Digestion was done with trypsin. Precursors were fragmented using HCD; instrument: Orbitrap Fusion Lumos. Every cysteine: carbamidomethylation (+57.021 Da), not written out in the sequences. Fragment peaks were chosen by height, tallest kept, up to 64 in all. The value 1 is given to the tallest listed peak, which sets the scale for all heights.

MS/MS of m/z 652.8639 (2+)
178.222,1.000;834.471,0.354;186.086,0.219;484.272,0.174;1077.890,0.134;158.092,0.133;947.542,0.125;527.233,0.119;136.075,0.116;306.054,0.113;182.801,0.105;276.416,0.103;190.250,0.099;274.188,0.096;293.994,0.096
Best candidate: NAATLGEFLALGK
Match probability: 0.90
Modifications: none
Calculated mass: 1303.7136 Da
Intensity explained: 28%
Bonds covered: 3 of 12
Residues the ladder does not order: N1-A2, A3-T4, G6-K13
Peak assignments: y8 834.47, y9 947.54, b2 186.09, a2 158.09